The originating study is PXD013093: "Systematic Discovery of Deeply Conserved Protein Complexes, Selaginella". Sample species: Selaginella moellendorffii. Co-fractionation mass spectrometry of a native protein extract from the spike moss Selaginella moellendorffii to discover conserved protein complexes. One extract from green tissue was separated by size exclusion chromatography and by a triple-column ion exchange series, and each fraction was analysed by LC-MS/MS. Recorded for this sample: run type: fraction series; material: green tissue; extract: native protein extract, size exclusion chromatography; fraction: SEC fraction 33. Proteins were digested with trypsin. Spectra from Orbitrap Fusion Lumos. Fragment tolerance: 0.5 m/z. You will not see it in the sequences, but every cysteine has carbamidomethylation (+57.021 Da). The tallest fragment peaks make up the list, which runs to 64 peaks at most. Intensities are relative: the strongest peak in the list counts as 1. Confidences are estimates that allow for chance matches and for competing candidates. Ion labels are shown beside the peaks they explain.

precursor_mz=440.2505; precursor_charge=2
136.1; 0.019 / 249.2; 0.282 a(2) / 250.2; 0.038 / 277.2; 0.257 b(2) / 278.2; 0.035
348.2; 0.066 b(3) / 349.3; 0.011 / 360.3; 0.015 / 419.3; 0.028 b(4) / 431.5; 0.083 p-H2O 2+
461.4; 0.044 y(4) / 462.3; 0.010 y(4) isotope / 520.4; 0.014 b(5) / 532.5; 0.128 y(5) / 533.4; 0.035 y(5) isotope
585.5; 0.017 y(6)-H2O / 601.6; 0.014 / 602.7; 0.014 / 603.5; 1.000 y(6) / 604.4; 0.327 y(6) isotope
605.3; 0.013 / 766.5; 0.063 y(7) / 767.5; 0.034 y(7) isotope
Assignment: LYAATVNK
Assignment confidence: secure
Mods: none
Monoisotopic mass: 878.4862 Da
Share of listed intensity explained: 94%
Residues whose order the peaks leave open: V6-K8